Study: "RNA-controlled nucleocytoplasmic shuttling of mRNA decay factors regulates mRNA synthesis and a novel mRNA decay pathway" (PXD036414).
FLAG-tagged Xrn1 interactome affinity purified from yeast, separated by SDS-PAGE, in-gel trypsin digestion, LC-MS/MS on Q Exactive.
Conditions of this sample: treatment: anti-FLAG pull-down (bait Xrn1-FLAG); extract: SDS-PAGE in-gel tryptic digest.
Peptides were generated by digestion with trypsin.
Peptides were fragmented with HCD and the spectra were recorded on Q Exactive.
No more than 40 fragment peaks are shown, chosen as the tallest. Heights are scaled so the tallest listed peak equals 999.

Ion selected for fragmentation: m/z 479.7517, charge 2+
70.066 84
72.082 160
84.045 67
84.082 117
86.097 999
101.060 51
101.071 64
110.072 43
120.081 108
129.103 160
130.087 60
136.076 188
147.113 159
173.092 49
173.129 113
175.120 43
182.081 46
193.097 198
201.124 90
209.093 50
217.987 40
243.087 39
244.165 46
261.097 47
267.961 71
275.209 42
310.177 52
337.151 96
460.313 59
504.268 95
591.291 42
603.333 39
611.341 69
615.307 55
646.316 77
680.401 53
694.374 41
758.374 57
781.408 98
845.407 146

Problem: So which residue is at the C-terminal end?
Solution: K (lysine).

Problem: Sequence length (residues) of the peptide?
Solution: Number of residues: 8.

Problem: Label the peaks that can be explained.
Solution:
y1 +K 147.113
y2 +Y 310.177
y5 +STL 611.341
y6 +M(ox) 758.374
y7 +S 845.407
b2 +IS 201.124
y1-H2O 129.103
y1-NH3 130.087
y6-CH4SO 694.374
y7-CH4SO 781.408
a2 173.129
Imm-K-NH3 84.082
Imm-L/I 86.097
Imm-Y 136.076

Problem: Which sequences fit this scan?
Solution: ISM(ox)STLYK (confidence 99%)

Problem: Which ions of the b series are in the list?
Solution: b2.

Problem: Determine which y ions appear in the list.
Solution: y1, y2, y5, y6 and y7.

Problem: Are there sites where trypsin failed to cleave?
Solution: Zero.